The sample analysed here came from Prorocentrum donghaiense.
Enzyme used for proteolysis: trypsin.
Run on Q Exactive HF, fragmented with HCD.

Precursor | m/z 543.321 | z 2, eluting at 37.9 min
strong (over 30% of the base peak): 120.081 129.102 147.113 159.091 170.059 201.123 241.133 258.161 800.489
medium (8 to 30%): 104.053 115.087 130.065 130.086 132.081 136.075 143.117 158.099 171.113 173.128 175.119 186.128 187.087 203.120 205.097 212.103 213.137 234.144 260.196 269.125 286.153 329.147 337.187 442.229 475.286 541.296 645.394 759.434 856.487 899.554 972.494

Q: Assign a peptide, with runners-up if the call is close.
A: WVAEQLVLK (99%)

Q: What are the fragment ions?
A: y1-H2O 129.102, y1-NH3 130.086, y1 147.113, imm(W) 159.091, a2 258.161, y2 260.196, b2 286.153, int. AEQ 329.147, int. AEQL 442.229, y7 800.489, y8 899.554

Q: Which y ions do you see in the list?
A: y1, y2, y7 and y8.

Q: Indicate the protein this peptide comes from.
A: Carrier domain-containing protein (PCOR1329_LOCUS81129, A0ABN9XZ40, Prorocentrum cordatum), residues 491 to 499.

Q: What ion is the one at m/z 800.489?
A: Ion: y7. m/z: 800.489. Corresponds to the last 7 residues (AEQLVLK), charge 1+.